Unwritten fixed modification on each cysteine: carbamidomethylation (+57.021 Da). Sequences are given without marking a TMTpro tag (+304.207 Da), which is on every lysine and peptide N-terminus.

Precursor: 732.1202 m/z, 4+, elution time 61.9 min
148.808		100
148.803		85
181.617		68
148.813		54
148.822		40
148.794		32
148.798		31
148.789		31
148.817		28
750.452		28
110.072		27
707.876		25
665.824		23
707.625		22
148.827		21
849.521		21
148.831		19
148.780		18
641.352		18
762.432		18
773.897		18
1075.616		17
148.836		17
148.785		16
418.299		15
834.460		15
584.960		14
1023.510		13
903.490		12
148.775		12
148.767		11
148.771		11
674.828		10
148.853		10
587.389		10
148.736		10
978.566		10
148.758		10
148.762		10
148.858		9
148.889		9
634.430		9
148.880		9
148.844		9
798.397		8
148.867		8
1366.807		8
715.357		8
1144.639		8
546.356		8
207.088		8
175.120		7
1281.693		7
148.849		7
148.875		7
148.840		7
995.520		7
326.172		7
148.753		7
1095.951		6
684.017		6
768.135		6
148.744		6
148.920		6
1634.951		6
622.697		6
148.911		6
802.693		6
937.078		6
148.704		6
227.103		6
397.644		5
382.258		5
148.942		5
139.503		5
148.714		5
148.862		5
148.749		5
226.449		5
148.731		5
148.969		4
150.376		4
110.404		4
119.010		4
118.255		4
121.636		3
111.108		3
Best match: IQTDTCHSTVVHS[Phospho]PEVYSVIIR (99%)
Mods: phosphorylation on S13; Theoretical neutral mass: 2924.4428 Da; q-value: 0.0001; Source protein: Ankyrin-2 (Ank2, Q8C8R3); Precursor neutral mass: 2924.452 Da; Residues whose order the peaks leave open: T3-D4, T5-C6, H7-T9, H12-S13, S18-I21
Annotated peaks: y6 at 750.452, imm. H at 110.072, parent-H3PO4++++ isotope at 707.876, b9-H2O++ at 665.824, parent-H3PO4++++ at 707.625, y7 at 849.521, y11-H3PO4++ at 641.352, b4 at 762.432, b11++ at 773.897, y9 at 1075.616, b1 at 418.299, y15-H3PO4++ at 834.460, b6 at 1023.510, b9++ at 674.828, y5 at 587.389, y8 at 978.566, b10-H2O++ at 715.357, y10-H3PO4 at 1144.639, b2 at 546.356, y1 at 175.120, y11-H3PO4 at 1281.693, a6 at 995.520, int. PEV at 326.172

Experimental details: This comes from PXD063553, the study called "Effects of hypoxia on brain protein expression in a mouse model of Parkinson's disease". Sampled organism(s): Mus musculus. Sample conditions: strain: C57BL/6J; material: substantia nigra; extract: phosphopeptide enrichment (Fe-NTA); method: TMTpro multiplex, Orbitrap LC-MS/MS; mixed conditions: alpha-synuclein monomer or preformed fibril injection, normoxia (21% oxygen) or hypoxia (11% oxygen). Digest: trypsin. Spectra were acquired by HCD fragmentation.